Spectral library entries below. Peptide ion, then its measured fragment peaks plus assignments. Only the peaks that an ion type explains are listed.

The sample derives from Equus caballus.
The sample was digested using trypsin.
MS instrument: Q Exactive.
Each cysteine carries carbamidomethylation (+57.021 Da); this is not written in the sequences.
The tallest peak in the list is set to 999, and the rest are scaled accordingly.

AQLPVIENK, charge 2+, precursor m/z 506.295
101.071 20 imm Q
102.055 40 imm E
129.102 255 y1-H2O
130.086 76 y1-NH3
147.112 107 y1
169.133 264 int(PV-CO)
172.108 62 a2
183.076 447 b2-NH3
183.149 68 int(LP-CO)
185.164 28 int(VI-CO)
197.128 376 int(PV)
200.102 999 b2
211.143 79 int(LP)
213.159 25 int(VI)
215.139 33 int(IE-CO)
243.133 62 int(IE)
243.145 26 y2-H2O
244.092 15 int(EN)
244.128 54 y2-NH3
261.155 210 y2
310.212 166 int(LPV)
313.186 55 b3
350.205 56 y6++
357.175 25 int(IEN)
372.187 134 y3-H2O
373.171 18 y3-NH3
390.197 104 y3
439.254 102 int(PVIE)
503.281 170 y4
553.297 25 int(PVIEN)
602.350 47 y5
682.374 22 y6-NH3
699.401 221 y6
812.485 55 y7
Probability correct: 99%